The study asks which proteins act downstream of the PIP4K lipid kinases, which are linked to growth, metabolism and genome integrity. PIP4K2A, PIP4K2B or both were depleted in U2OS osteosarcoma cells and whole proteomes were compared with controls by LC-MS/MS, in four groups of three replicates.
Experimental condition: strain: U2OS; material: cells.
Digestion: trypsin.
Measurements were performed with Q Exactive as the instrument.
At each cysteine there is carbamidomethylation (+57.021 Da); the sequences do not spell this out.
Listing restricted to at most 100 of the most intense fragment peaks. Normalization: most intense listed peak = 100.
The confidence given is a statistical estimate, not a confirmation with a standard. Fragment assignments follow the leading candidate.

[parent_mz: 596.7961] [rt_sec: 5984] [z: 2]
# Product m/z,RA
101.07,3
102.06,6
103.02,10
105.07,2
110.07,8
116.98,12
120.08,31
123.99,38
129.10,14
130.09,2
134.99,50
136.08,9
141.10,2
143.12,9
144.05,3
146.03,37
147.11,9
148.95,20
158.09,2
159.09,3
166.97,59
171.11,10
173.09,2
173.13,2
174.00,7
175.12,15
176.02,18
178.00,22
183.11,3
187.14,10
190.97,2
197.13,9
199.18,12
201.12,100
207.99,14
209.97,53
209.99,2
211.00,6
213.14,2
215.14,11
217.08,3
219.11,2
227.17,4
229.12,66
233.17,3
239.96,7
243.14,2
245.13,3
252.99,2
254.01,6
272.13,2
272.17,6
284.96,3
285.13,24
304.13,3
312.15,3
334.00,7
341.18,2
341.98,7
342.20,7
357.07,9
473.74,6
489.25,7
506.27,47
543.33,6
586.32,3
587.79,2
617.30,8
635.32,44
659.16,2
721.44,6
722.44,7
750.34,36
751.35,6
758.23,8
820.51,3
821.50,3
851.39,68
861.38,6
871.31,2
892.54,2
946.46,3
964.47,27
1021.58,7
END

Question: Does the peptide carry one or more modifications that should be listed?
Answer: No, there is none to report.

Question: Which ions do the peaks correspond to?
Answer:
Imm-E	102.06
Imm-F	120.08
y1-17	158.09
y1	175.12
int(LT-28)	187.14
int(LT-18)	197.13
int(LL-28)	199.18
a2	201.12
int(LT)	215.14
int(TD)	217.08
int(LL)	227.17
b2	229.12
y2-17	245.13
b3	342.20
y8-18^2	473.74
y4-17	489.25
y4	506.27
precursor-18^2	587.79
y5-18	617.30
y5	635.32
y6	750.34
y7	851.39
y8-18	946.46
y8	964.47

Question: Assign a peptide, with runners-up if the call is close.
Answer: DLLTDEPFSR
Est. probability: 99%

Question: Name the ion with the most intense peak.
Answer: It is a2 at m/z 201.12: the first 2 residues (DL), charge 1+, minus CO.

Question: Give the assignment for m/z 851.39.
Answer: m/z 851.39 is labelled y7, which refers to the last 7 residues (TDEPFSR), charge 1+.

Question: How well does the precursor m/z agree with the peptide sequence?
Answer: Theoretical m/z = 596.7959, thus error = +0.4 ppm.

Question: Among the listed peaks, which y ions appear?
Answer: y1, y4, y5, y6, y7 and y8.